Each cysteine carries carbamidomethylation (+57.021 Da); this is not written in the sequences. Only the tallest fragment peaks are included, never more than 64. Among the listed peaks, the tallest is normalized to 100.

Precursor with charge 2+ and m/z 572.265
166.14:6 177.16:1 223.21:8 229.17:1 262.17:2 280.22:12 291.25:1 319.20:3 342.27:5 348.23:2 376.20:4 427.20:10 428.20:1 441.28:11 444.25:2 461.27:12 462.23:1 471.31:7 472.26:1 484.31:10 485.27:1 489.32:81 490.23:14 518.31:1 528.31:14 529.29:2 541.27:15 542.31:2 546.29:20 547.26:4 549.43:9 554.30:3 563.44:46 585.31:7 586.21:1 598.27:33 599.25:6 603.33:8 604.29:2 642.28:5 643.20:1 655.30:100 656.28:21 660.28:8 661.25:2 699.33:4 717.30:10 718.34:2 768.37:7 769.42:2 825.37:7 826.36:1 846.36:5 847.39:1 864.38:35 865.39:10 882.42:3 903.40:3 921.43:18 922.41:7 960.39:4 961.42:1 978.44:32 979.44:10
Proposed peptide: FGGGGIGGGGFGGF, probability 99%
Mods: none
Theoretical neutral mass: 1142.5145 Da
Matched intensity: 94%
Bond coverage: 11 of 13
Protein: Keratin, type II cytoskeletal 1 (KRT1, P04264)
Protein positions: 109-122
Assignments: 166.14 y1, 223.21 y2, 280.22 y3, 319.20 b4, 376.20 b5, 427.20 y4, 428.20 y4 iso1, 461.27 a6, 471.31 b6-H2O, 472.26 b6-H2O iso1, 484.31 y5, 485.27 y5 iso1, 489.32 b6, 490.23 b6 iso1, 528.31 b7-H2O, 529.29 b7-H2O iso1, 541.27 y6, 542.31 y6 iso1, 546.29 b7, 547.26 b7 iso1, 563.44 parent-H2O 2+, 585.31 b8-H2O, 586.21 b8-H2O iso1, 598.27 y7, 599.25 y7 iso1, 603.33 b8, 604.29 b8 iso1, 642.28 b9-H2O, 643.20 b9-H2O iso1, 655.30 y8, 656.28 y8 iso1, 660.28 b9, 661.25 b9 iso1, 699.33 b10-H2O, 717.30 b10, 718.34 b10 iso1, 768.37 y9, 769.42 y9 iso1, 825.37 y10, 826.36 y10 iso1, 846.36 b11-H2O, 847.39 b11-H2O iso1, 864.38 b11, 865.39 b11 iso1, 882.42 y11, 903.40 b12-H2O, 921.43 b12, 922.41 b12 iso1, 960.39 b13-H2O, 961.42 b13-H2O iso1, 978.44 b13, 979.44 b13 iso1

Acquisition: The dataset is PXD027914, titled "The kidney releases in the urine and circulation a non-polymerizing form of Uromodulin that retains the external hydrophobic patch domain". Organism of origin: Homo sapiens. Sample details: method: Orbitrap Fusion Lumos, chymotrypsin digest, CID. Enzyme: chymotrypsin. Frag. method: CID. Fragment tolerance: 0.5 m/z.